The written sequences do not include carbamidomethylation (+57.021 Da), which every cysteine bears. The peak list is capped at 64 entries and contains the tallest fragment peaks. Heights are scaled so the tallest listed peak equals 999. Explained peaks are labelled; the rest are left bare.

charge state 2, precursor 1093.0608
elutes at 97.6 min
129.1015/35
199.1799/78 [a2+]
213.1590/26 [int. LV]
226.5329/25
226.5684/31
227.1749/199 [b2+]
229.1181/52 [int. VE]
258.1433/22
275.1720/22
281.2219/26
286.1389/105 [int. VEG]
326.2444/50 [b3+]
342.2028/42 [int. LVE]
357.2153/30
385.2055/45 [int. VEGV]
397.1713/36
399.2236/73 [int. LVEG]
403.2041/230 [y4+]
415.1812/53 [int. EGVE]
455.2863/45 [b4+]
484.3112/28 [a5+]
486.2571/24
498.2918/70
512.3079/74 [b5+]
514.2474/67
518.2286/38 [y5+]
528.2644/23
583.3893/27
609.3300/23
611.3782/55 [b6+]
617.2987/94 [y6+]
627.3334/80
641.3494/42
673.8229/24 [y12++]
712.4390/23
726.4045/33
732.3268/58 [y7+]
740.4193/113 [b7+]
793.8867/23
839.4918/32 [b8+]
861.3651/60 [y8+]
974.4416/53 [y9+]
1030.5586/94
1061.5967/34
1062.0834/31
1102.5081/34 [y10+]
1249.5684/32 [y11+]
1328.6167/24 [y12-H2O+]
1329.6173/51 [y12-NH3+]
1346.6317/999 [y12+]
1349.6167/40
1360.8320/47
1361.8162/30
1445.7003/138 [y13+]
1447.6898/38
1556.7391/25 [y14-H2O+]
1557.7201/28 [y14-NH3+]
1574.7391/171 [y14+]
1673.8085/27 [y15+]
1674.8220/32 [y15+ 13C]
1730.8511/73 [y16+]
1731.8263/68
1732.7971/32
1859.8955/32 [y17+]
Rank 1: ILVEGVEVPFQIEDVDGNGR
Confidence: 99%
Chemical formula: C96H153N25O33; Calculated monoisotopic mass: 2184.1063 Da; Backbone bonds with an ion: 15 of 19; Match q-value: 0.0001; Protein: EF-hand domain-containing protein (Ferpe_1780, H9UE90); Taxon: Fervidobacterium pennivorans; Order not shown by the fragments: G17-R20

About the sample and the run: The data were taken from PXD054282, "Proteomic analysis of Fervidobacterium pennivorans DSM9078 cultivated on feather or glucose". The sample material stems from Fervidobacterium pennivorans DSM 9078. The sample: strain: DSM 9078; genome: CP003260. Proteolytic enzyme: trypsin. Mass spectrometer: Orbitrap Exploris 480.